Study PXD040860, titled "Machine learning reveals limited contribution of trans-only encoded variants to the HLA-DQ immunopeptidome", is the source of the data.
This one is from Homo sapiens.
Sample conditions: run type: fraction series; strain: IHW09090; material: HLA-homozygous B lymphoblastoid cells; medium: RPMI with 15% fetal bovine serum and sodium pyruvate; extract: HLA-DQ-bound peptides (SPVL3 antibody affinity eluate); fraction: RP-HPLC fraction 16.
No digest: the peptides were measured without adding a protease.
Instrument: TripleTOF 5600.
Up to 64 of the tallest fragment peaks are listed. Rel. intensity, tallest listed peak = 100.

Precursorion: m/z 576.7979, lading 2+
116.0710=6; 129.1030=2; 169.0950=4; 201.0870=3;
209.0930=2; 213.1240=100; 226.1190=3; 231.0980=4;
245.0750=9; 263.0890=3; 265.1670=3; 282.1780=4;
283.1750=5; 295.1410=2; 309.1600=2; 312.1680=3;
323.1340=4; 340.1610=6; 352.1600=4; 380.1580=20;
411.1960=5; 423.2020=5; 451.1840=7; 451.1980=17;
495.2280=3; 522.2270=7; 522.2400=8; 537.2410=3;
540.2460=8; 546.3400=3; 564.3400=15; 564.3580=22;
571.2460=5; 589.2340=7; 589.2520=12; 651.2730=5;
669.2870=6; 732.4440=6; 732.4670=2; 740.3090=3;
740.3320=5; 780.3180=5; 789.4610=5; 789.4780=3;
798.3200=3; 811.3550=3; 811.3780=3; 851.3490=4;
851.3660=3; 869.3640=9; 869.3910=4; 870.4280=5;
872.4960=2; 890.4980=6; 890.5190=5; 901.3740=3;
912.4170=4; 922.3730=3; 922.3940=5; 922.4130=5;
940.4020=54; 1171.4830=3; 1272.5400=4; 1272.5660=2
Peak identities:
564.3580,b6
589.2520,y6
245.0750,y2-H2O
732.4440,b8
890.5190,b10
789.4610,b9
571.2460,y6-H2O
870.4280,y9
283.1750,b3
265.1670,b3-H2O
263.0890,y2
546.3400,b6-H2O
872.4960,b10-H2O
Putative peptide: GPKPALPAGTED (confidence 90%)
Chemical formula: C50H81N13O18; Calculated mass: 1151.5823 Da; Explained intensity: 18%; Cleavages seen: 5 of 11; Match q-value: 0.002; Neutral mass: 1151.581 Da